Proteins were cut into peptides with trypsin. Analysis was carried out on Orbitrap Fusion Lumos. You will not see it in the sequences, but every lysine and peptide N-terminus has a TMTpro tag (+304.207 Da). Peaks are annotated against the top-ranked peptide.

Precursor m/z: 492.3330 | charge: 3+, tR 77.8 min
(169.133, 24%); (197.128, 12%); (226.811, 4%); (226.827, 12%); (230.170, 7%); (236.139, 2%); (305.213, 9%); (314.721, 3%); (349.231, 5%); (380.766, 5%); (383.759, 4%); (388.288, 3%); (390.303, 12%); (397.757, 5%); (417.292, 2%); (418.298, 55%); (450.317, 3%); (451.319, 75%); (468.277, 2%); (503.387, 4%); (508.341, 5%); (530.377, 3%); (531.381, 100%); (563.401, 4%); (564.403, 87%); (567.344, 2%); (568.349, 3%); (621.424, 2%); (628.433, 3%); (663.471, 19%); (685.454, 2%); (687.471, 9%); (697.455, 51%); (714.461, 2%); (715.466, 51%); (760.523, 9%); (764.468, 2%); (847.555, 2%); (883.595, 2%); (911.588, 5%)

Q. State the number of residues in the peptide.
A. The peptide is 8 residues long.

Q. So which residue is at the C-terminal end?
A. K = lysine.

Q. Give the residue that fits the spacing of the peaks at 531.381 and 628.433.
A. Gap 97.052: proline (P), residue mass 97.053.

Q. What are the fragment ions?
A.
m/z 451.319: y(1)
m/z 564.403: y(2)
m/z 663.471: y(3)
m/z 760.523: y(4)
m/z 380.766: y(4)++
m/z 847.555: y(5)
m/z 418.298: b(1)
m/z 531.381: b(2)
m/z 628.433: b(3)
m/z 715.466: b(4)
m/z 911.588: b(6)
m/z 697.455: b(4)-H2O
m/z 390.303: a(1)
m/z 503.387: a(2)
m/z 687.471: a(4)
m/z 883.595: a(6)
m/z 169.133: internal PV-CO
m/z 197.128: internal PV
m/z 305.213: whole tag

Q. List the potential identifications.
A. ILPSPVIK 0.99

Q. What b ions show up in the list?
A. b1, b2, b3, b4 and b6.

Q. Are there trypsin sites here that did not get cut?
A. Zero missed sites.